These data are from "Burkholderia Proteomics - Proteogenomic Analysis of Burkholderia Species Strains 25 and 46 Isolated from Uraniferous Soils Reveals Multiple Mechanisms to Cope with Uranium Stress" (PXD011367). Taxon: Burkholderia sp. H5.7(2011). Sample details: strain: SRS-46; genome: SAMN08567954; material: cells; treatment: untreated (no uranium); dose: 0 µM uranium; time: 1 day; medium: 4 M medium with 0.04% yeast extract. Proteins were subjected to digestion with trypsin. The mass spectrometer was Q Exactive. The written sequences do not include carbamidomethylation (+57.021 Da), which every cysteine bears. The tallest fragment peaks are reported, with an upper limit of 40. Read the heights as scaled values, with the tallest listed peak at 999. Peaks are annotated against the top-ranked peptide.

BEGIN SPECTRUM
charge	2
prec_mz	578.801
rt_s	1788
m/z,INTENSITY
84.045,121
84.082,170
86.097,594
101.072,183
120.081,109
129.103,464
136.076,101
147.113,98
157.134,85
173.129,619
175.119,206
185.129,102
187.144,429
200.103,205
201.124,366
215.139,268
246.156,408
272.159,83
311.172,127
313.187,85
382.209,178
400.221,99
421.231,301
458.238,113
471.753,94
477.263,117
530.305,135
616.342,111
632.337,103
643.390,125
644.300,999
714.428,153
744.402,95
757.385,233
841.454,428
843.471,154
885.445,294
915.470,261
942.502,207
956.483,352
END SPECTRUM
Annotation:
y(6)	644.300
a(2)	173.129
L/I immonium	86.097
y(2)	246.156
b(2)	201.124
y(10)	956.483
y(9)	885.445
y(7)	757.385
y(1)	175.119
AGA internal	200.103
b(5)-H2O	382.209
b(4)-H2O	311.172
LA internal	185.129
b(5)	400.221
LAGA internal	313.187
LA-CO internal	157.134
b(3)	272.159
Match: SLAGALPADDAR
Probability correct: 99%
Runners-up: none found
PTMs: none | Matched intensity: 54% | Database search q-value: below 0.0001 | Protein: DUF2891 domain-containing protein (DM43_1185, A0AA88Z0B7) | Protein positions: 290-301 | Order not fixed by the main ion series: S1-L2, G4-A5, P7-D10